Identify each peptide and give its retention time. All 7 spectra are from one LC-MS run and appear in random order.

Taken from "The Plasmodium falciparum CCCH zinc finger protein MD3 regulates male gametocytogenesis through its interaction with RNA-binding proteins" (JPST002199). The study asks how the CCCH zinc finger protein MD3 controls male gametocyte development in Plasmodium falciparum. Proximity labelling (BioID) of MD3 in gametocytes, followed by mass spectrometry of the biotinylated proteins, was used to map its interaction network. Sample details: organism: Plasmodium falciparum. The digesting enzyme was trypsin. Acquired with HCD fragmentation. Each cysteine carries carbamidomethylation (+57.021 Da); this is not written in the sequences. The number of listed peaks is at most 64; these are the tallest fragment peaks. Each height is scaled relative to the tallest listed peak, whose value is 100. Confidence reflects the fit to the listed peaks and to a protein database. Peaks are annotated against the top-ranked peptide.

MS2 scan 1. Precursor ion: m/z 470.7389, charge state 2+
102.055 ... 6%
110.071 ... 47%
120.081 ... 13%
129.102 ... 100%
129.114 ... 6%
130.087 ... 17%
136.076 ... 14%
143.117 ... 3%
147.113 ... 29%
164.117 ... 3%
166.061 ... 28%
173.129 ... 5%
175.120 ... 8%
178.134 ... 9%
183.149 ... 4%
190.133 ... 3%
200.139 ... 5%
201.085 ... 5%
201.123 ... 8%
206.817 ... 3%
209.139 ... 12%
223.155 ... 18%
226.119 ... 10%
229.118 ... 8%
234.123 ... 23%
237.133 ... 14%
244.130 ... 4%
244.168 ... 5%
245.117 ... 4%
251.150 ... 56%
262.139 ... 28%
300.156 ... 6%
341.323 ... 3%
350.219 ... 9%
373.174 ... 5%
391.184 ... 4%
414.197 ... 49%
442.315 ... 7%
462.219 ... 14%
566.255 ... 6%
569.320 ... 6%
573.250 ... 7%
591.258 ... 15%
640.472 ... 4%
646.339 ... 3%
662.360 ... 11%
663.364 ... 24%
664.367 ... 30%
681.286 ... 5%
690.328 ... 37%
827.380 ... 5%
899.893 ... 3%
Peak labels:
y1-18	129.102
b2	251.150
y7(2+)	414.197
Imm-H	110.071
y6	690.328
y1	147.113
y2	262.139
a2	223.155
y1-17	130.087
y5	591.258
y4	462.219
internal HV	237.133
internal HV-28	209.139
b3	350.219
internal VE	229.118
internal VE-28	201.123
y5-18	573.250
internal VEA	300.156
Imm-E	102.055
y3-18	373.174
internal EA	201.085
y7	827.380
y2-18	244.130
y3	391.184
Proposed peptide: LHVEAEDK
Probability: 0.99
RT (min): 21.9

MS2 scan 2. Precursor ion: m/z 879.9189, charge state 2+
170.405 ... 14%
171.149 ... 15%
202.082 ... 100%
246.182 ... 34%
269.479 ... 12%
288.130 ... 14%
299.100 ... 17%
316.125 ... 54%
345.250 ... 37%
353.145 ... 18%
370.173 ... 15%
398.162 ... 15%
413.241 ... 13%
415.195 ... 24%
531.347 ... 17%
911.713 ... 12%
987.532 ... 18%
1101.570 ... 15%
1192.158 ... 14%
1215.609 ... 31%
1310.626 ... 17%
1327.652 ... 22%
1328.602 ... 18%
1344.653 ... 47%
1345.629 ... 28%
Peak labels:
b2	202.082
b3	316.125
y12	1344.653
y3	345.250
y2	246.182
y11	1215.609
b4	415.195
y9	987.532
y5	531.347
b3-17	299.100
y10	1101.570
a3	288.130
Proposed peptide: SNNVENNNNNNSVVVK
Probability: 0.99
RT (min): 17.2

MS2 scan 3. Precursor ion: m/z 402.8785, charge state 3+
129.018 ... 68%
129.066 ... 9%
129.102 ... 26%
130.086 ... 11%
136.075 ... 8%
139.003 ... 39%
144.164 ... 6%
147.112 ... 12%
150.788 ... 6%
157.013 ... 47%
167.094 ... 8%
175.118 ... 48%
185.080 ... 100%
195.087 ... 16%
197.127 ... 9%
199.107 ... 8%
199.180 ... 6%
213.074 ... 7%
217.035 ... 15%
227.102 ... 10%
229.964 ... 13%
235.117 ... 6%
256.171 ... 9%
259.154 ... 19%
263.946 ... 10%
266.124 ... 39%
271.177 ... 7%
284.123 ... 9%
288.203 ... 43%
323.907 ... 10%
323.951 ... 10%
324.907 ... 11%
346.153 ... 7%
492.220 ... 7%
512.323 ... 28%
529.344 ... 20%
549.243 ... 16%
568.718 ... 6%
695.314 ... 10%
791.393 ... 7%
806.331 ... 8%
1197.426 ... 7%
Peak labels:
y1	175.118
y2	288.203
b3	266.124
y4-17	512.323
y4	529.344
b6	549.243
internal PEG	284.123
b2	129.066
y2-17	271.177
b5	492.220
Proposed peptide: AGHPEGEQIIR
Probability: 0.99
RT (min): 18.2

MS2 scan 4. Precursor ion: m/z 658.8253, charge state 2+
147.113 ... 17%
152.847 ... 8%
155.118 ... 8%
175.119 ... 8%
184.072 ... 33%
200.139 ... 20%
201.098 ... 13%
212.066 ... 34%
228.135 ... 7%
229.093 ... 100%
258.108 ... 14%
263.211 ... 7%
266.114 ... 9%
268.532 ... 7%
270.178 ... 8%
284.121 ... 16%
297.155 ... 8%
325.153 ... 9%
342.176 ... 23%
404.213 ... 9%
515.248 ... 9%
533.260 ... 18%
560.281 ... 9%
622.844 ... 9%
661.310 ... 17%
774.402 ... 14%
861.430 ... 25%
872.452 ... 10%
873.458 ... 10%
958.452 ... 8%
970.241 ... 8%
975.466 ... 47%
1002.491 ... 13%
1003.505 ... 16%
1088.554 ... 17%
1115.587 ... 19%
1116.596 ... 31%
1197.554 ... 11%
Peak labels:
b2	229.093
y8	975.466
b2-17	212.066
y7	861.430
b3	342.176
internal NI-28	200.139
y4	533.260
y1	147.113
y9	1088.554
y5	661.310
internal QE	258.108
y6	774.402
a2	201.098
y4-18	515.248
y3	404.213
b3-17	325.153
y8-17	958.452
internal NI	228.135
Proposed peptide: NNINSLQEQEK
Probability: 0.99
RT (min): 17.7

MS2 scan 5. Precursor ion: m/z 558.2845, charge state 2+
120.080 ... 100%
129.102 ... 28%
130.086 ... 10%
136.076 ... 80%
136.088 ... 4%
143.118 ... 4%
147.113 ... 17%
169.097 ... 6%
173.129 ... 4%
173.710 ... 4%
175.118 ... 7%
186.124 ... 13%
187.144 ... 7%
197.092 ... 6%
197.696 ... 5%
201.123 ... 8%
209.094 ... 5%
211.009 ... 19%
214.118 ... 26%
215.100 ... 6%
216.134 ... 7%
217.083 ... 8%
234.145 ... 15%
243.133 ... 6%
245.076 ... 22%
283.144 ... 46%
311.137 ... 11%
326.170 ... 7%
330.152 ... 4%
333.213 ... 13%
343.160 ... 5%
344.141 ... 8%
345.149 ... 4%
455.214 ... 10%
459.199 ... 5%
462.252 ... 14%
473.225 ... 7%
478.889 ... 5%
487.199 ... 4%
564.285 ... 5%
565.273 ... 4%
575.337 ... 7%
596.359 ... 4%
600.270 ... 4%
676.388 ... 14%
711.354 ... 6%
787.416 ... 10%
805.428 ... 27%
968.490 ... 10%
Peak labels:
Imm-F	120.080
Imm-Y	136.076
a2	283.144
y1-18	129.102
y7	805.428
y1	147.113
y2	234.145
y4	462.252
y6	676.388
y3	333.213
b2	311.137
y7-18	787.416
y8	968.490
y1-17	130.086
y5	575.337
y2-18	216.134
internal ETIE	473.225
internal IE	243.133
Proposed peptide: FYETIEVSK
Probability: 0.99
RT (min): 26.7

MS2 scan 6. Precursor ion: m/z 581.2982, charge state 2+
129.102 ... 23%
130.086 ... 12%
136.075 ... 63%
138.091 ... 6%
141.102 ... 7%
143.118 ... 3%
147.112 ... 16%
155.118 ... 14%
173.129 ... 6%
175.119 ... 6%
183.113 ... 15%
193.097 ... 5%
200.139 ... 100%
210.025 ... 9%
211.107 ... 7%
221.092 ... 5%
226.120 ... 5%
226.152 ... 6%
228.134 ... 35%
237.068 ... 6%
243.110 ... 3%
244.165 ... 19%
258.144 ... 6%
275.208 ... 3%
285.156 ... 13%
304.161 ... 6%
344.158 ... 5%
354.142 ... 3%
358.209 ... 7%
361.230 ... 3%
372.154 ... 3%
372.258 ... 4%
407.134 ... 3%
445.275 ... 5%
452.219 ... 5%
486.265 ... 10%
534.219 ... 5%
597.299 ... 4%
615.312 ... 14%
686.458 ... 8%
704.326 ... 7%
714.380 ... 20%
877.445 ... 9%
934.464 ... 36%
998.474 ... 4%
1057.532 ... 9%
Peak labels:
a2	200.139
Imm-Y	136.075
y8	934.464
b2	228.134
y1-18	129.102
y6	714.380
y2	244.165
y1	147.112
y5	615.312
b3	285.156
y1-17	130.086
y4	486.265
y7	877.445
b2-17	211.107
y3	358.209
internal GY	221.092
internal GY-28	193.097
y5-18	597.299
internal QN	243.110
internal EQN-18	354.142
internal EQN	372.154
Proposed peptide: NLGYVEQNPK
Probability: 0.99
RT (min): 20.6

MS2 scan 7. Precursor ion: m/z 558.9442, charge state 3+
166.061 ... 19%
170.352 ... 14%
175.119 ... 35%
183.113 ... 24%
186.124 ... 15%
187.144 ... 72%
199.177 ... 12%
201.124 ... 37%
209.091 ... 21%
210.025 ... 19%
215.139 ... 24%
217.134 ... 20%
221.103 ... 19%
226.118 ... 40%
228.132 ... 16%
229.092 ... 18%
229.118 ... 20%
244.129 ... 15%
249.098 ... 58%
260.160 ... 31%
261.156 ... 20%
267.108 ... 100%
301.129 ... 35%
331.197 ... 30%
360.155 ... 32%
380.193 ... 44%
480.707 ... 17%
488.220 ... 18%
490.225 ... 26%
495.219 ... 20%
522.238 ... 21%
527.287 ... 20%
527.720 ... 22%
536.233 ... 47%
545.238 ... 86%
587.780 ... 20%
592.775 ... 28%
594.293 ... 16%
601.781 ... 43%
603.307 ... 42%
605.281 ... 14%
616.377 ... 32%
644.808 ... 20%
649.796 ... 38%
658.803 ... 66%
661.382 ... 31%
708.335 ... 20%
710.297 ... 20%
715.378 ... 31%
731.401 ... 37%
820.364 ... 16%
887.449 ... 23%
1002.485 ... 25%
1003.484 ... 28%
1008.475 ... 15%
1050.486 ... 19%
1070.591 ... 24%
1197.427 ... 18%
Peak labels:
b2	267.108
b9(2+)	545.238
b11(2+)	658.803
b2-18	249.098
b9-18(2+)	536.233
b3	380.193
b10(2+)	601.781
b11-18(2+)	649.796
y2	260.160
b10-18(2+)	592.775
b4	495.219
b12(2+)	708.335
b8(2+)	488.220
b7-18	820.364
Proposed peptide: EHIDQSQHNINVLQ
Probability: 0.99
RT (min): 23.8